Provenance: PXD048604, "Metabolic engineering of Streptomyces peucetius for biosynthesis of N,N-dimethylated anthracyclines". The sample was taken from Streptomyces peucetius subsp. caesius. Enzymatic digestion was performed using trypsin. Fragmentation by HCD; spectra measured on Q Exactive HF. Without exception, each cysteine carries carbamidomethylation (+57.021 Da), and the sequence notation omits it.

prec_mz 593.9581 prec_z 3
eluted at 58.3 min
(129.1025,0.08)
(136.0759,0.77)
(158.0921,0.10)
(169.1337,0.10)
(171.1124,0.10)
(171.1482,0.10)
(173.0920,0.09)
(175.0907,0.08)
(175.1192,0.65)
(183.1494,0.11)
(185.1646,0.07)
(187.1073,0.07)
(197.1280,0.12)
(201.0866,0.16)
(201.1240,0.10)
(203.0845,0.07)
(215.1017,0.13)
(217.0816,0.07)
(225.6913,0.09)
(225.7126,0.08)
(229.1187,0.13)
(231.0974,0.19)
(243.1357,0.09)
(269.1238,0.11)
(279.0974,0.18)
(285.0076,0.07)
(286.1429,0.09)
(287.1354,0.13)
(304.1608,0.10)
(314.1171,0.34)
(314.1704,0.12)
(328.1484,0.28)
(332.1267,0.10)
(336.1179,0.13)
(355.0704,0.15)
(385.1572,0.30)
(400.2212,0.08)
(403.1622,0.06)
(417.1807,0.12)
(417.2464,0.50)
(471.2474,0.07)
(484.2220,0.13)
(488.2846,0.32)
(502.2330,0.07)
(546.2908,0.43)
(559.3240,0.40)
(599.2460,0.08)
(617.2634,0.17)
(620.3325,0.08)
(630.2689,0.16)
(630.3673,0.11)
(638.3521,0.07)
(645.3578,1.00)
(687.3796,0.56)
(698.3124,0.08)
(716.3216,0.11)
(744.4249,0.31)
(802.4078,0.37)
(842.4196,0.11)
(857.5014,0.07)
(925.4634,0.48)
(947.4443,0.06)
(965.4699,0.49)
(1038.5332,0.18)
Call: EAMAVDVVYDGAAALER [confident]
Intensity explained: 61%
Taxon: Streptomyces peucetius
Order taken from the database: E1-A2
Peak assignments:
(129.1025,0.08) <none>
(136.0759,0.77) <Imm-Y>
(158.0921,0.10) <y1-NH3>
(169.1337,0.10) <none>
(171.1124,0.10) <int AV>
(171.1482,0.10) <none>
(173.0920,0.09) <a2>
(175.0907,0.08) <int AM-CO>
(175.1192,0.65) <y1>
(183.1494,0.11) <none>
(185.1646,0.07) <none>
(187.1073,0.07) <int VD-CO>
(197.1280,0.12) <none>
(201.0866,0.16) <b2>
(201.1240,0.10) <none>
(203.0845,0.07) <int AM>
(215.1017,0.13) <int VD>
(217.0816,0.07) <none>
(225.6913,0.09) <none>
(225.7126,0.08) <none>
(229.1187,0.13) <none>
(231.0974,0.19) <none>
(243.1357,0.09) <int LE>
(269.1238,0.11) <none>
(279.0974,0.18) <int YD>
(285.0076,0.07) <none>
(286.1429,0.09) <none>
(287.1354,0.13) <y2-NH3>
(304.1608,0.10) <y2>
(314.1171,0.34) <b3-H2O>
(314.1704,0.12) <int VDV>
(328.1484,0.28) <none>
(332.1267,0.10) <b3>
(336.1179,0.13) <int YDG>
(355.0704,0.15) <none>
(385.1572,0.30) <b4-H2O>
(400.2212,0.08) <y3-NH3>
(403.1622,0.06) <b4>
(417.1807,0.12) <int MAVD>
(417.2464,0.50) <y3>
(471.2474,0.07) <y4-NH3>
(484.2220,0.13) <b5-H2O>
(488.2846,0.32) <y4>
(502.2330,0.07) <b5>
(546.2908,0.43) <none>
(559.3240,0.40) <y5>
(599.2460,0.08) <b6-H2O>
(617.2634,0.17) <b6>
(620.3325,0.08) <none>
(630.2689,0.16) <none>
(630.3673,0.11) <y6>
(638.3521,0.07) <none>
(645.3578,1.00) <none>
(687.3796,0.56) <y7>
(698.3124,0.08) <b7-H2O>
(716.3216,0.11) <b7>
(744.4249,0.31) <none>
(802.4078,0.37) <y8>
(842.4196,0.11) <none>
(857.5014,0.07) <none>
(925.4634,0.48) <none>
(947.4443,0.06) <y9-H2O>
(965.4699,0.49) <y9>
(1038.5332,0.18) <none>
Another precursor seems to contribute: VPVPTGSATDLVVELER, charge 3, m/z 594.66; its peaks: 197.1280 b2 | 546.2908 y4 | 638.3521 b7 | 645.3578 y5 | 744.4249 y6 | 925.4634 b10